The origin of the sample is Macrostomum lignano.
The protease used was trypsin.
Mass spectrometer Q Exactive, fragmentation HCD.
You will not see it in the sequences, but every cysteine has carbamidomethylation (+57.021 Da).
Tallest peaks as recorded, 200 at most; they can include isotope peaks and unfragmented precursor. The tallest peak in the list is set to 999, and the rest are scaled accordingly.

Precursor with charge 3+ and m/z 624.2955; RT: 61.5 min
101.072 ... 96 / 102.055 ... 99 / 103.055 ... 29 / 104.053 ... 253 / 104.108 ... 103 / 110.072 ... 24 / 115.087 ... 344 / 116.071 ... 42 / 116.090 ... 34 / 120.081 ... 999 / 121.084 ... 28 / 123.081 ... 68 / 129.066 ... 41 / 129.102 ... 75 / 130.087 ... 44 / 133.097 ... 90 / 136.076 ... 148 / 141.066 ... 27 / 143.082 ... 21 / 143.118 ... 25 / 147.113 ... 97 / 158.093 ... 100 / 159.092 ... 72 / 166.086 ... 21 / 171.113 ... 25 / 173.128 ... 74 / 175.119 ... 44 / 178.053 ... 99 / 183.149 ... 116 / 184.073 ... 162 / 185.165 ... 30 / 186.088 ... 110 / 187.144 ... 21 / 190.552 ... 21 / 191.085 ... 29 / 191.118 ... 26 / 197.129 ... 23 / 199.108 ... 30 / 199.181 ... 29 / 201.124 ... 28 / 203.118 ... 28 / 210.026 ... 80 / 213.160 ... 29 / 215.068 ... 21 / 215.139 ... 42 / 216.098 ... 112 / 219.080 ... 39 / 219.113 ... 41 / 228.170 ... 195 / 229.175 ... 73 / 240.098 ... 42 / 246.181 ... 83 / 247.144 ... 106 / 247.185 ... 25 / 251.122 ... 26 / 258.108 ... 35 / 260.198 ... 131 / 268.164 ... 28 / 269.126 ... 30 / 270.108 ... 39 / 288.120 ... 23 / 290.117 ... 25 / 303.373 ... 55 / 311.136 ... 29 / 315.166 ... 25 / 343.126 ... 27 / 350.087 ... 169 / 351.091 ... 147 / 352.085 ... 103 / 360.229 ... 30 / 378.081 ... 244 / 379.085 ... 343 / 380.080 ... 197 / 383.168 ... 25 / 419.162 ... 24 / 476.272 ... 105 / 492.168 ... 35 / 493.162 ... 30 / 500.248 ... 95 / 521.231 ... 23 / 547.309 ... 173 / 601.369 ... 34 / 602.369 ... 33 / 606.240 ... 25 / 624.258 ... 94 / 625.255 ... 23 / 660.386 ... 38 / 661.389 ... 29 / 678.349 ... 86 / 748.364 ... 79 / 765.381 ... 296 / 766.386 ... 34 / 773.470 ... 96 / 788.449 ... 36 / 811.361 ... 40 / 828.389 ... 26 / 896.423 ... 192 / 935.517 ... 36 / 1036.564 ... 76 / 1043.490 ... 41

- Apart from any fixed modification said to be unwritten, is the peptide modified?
  The answer is no.

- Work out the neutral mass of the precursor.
  1869.865 Da = 3 × (m/z − 1.00728).

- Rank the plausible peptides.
  NATNVEQAFMSMASEIK
How sure: 99%

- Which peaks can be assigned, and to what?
  immonium F: 120.081
y7: 765.381
immonium M: 104.053
y8: 896.423
y5: 547.309
y2: 260.198
b2: 186.088
y4: 476.272
a2: 158.093
immonium E: 102.055
y1: 147.113
immonium Q: 101.072
b5: 500.248
y6: 678.349
y1-H2O: 129.102
y1-NH3: 130.087
y9: 1043.490
b8-NH3: 811.361
b3-NH3: 270.108
y7 13C: 766.386
b3-H2O: 269.126
immonium F 13C: 121.084
b8: 828.389
int. SMA: 290.117
b4-H2O: 383.168
int. TNV: 315.166
int. MASE: 419.162
int. ASE: 288.120

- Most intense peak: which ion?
  The m/z 120.081 peak is immonium F, meaning the immonium ion of phenylalanine.

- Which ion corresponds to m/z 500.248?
  You are looking at b5 at m/z 500.248, which corresponds to the first 5 residues (NATNV), charge 1+.

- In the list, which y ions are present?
  y1, y2, y4, y5, y6, y7, y8 and y9.

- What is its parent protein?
  Ras-related protein Rab-1A (BOX15_Mlig021038g1, A0A267G7T7), residues 154 to 170.